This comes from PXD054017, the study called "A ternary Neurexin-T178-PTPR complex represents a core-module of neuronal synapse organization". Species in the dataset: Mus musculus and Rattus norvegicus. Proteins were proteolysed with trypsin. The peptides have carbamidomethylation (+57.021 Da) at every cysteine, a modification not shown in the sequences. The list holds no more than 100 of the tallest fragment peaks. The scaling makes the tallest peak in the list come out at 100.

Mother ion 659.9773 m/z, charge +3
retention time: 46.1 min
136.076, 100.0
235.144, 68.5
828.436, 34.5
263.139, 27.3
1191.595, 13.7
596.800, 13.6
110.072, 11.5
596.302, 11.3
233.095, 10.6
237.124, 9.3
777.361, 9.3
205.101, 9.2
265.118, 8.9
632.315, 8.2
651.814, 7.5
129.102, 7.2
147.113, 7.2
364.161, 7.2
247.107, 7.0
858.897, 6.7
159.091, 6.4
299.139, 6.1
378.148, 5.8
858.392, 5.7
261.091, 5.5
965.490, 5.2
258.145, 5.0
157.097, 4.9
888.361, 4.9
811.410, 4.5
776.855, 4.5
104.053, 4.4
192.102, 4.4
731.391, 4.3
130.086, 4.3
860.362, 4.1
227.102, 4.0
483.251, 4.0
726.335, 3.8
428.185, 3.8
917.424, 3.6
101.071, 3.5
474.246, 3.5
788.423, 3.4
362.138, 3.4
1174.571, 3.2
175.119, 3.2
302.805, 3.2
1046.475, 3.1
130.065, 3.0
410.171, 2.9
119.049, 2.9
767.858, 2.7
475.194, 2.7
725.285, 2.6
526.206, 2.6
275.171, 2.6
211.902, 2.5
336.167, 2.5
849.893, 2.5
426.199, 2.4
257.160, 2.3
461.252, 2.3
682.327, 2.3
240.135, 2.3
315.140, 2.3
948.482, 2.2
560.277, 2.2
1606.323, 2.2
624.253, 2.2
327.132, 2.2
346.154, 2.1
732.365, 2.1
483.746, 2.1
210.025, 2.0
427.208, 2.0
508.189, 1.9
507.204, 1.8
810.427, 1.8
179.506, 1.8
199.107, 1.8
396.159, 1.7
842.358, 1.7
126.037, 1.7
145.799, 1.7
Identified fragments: 101.071 = immonium Q, 104.053 = immonium M, 110.072 = immonium H, 129.102 = y1-H2O, 130.086 = y1-NH3, 136.076 = immonium Y, 147.113 = y1, 157.097 = int(VG), 159.091 = immonium W, 199.107 = int(EP-CO), 205.101 = int(TM-CO), 227.102 = int(EP), 233.095 = int(TM), 235.144 = a2, 237.124 = int(YT-CO), 247.107 = int(YT-H2O), 257.160 = y2-H2O, 258.145 = y2-NH3, 261.091 = int(ME), 263.139 = b2, 265.118 = int(YT), 275.171 = y2, 299.139 = int(YY-CO), 327.132 = int(YY), 362.138 = int(TME), 364.161 = int(PEH), 378.148 = int(YTM-H2O), 396.159 = int(YTM), 410.171 = int(YYT-H2O), 426.199 = b3, 428.185 = int(YYT), 461.252 = y3, 483.251 = y8^2, 596.302 = y10^2, 596.800 = y10^2 isotope, 632.315 = y5, 651.814 = y11-H2O^2, 682.327 = int(PVGNWQ), 726.335 = y12^2, 731.391 = y6, 767.858 = y13-H2O^2, 776.855 = y13^2, 811.410 = y7-NH3, 828.436 = y7, 849.893 = y14-NH3^2, 858.392 = y14^2, 858.897 = y14^2 isotope, 948.482 = y8-NH3, 965.490 = y8, 1174.571 = y10-NH3, 1191.595 = y10
Putative peptide: VYYTMEPEHPVGNWQK
Confidence: very strong
Elemental formula: C91H128N22O26S | Calculated mass: 1976.9091 Da | Backbone bonds with an ion: 11 of 15 | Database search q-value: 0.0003 | Measured neutral mass: 1976.910 Da | Order not shown by the fragments: V1-Y2, M5-E6, P7-E8, G12-N13